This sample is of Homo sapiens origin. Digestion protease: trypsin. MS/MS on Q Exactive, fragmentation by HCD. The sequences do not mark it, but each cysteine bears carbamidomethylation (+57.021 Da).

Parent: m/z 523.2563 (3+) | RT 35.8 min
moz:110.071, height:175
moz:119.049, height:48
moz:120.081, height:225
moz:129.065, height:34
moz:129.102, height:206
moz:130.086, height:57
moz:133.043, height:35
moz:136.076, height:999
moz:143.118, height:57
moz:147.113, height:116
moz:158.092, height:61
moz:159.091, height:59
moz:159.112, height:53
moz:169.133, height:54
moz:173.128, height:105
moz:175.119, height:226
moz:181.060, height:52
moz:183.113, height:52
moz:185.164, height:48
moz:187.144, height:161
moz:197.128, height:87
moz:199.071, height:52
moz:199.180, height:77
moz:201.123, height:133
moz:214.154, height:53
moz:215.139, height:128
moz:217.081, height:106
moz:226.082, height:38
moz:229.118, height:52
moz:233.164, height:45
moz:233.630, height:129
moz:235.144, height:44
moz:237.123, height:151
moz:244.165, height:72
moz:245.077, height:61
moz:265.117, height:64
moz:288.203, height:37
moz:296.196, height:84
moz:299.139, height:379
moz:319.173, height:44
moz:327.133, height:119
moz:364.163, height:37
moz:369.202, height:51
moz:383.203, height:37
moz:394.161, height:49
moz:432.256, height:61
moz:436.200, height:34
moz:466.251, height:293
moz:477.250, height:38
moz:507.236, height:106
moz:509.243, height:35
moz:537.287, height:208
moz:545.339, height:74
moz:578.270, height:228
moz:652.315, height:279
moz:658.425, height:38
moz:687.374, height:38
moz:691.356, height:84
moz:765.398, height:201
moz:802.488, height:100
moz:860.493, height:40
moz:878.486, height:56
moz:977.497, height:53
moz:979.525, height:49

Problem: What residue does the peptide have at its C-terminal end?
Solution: Arginine (R)

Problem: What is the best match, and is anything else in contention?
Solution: TYELQNQLAACTR
Assignment confidence: almost certain

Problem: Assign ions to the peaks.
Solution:
- y1, 175.119
- y3, 436.200
- y5, 578.270
- y6, 691.356
- y11 2+, 652.315
- b2, 265.117
- b3, 394.161
- b4, 507.236
- y1-NH3, 158.092
- a2, 237.123
- imm(C(cam)), 133.043
- imm(Y), 136.076

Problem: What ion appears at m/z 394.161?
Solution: At m/z 394.161: b3, corresponding to the first 3 residues (TYE), charge 1+.

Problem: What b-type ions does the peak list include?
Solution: b2, b3 and b4.

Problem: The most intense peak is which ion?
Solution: m/z: 136.076 | Ion: imm(Y) | Description: the immonium ion of tyrosine

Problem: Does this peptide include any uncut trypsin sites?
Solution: No.